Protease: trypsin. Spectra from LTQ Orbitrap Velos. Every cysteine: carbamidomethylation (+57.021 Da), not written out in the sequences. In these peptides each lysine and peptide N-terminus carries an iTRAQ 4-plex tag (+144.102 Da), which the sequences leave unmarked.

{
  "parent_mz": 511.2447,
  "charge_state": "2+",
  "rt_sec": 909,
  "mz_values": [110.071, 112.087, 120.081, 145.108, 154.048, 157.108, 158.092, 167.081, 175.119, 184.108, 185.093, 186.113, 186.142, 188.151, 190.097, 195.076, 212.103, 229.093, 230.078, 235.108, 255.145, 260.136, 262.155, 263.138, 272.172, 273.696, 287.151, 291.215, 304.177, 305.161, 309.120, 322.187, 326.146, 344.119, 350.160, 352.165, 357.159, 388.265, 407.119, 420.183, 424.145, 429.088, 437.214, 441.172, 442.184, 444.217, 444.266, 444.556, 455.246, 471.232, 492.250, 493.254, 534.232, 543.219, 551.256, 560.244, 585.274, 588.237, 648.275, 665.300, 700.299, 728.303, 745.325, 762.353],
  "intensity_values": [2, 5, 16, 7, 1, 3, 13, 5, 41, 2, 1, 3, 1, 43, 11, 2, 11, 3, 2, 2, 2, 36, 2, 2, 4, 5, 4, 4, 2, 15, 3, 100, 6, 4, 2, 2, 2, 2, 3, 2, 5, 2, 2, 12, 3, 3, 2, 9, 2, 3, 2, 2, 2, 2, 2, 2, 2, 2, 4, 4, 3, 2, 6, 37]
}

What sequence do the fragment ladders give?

Neutral mass 1020.475 Da (precursor m/z 511.2447, 2+).

Reading the y ions from the C-terminus, with water plus a proton (19.018) as the start:
y1 175.119: +156.101 = R
y2 322.187: +147.068 = F
y3 437.214: +115.027 = D
y4 551.256: +114.042 = N
y5 665.300: +114.044 = N
y6 762.353: +97.053 = P
How far from the last y ion to MH+? 259.13 = D with the terminal +144.10

From a start of one proton (1.007), the b ions read from the N-terminal end:
b1 260.136: +259.129 = D with the terminal +144.10
b3 471.232: +211.096 = tentatively N + P, order unknown
b4 585.274: +114.042 = N
b5 700.299: +115.025 = D
Difference between MH+ less water and the last b ion: 303.17 = tentatively F + R, order unknown

It matches DPNNDFR, which is 1020.475 Da by calculation.

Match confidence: 99%
Fragment ions: 322.187 is y2, 175.119 is y1, 762.353 is y6, 260.136 is b1, 120.081 is imm F, 305.161 is y2-NH3, 158.092 is y1-NH3, 441.172 is int. PNND, 212.103 is int. PN, 145.108 is cleaved tag, 745.325 is y6-NH3, 326.146 is int. PNN, 112.087 is imm R-NH3, 665.300 is y5, 344.119 is int. NND, 648.275 is y5-NH3, 700.299 is b5, 471.232 is b3, 229.093 is int. NN, 157.108 is y1-H2O, 585.274 is b4, 551.256 is y4, 534.232 is y4-NH3, 304.177 is y2-H2O, 230.078 is int. ND, 437.214 is y3, 420.183 is y3-NH3, 184.108 is int. PN-CO, 588.237 is int. PNNDF